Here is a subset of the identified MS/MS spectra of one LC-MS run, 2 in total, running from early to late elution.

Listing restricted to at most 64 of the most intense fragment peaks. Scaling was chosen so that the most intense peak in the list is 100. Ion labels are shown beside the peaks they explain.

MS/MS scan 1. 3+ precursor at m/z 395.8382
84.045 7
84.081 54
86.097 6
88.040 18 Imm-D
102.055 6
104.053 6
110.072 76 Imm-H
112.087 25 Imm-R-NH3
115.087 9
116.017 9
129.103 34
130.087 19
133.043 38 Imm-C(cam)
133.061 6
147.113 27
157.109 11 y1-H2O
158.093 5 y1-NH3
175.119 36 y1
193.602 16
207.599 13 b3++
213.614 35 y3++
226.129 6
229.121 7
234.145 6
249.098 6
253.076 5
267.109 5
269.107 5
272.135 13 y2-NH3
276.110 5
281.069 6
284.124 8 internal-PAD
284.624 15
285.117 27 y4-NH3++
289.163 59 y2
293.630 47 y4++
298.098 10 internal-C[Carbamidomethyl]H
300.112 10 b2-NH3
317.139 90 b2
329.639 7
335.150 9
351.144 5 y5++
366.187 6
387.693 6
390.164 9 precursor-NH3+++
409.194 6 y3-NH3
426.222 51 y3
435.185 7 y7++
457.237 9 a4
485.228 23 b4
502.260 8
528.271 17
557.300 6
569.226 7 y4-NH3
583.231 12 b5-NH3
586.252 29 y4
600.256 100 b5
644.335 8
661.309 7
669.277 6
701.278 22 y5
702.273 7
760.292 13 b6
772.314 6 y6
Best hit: RC[Carbamidomethyl]PADC[Carbamidomethyl]HNR [99%]

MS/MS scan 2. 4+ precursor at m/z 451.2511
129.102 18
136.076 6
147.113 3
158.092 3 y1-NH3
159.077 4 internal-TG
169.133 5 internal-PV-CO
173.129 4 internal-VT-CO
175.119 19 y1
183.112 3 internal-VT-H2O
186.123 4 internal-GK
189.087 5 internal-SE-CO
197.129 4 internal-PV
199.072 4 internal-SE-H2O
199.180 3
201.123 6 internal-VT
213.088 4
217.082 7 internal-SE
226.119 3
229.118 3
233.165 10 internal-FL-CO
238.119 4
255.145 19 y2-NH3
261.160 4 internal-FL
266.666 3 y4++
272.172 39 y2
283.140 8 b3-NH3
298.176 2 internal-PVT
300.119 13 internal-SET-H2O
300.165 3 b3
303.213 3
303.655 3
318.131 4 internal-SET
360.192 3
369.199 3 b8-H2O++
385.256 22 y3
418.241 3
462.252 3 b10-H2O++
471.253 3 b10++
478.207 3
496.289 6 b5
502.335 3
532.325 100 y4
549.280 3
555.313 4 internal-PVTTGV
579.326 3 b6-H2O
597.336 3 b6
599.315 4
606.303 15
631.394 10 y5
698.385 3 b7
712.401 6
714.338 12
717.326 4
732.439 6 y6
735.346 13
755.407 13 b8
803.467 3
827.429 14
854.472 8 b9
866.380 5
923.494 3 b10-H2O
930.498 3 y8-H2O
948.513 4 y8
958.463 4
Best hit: NGKPVTTGVSETVFLPR [99%]

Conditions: The sample is from Homo sapiens. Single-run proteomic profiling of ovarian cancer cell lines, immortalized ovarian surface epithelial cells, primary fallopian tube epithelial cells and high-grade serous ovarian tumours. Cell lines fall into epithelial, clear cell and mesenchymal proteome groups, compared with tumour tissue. The digestion used trypsin. Fragmentation used: HCD.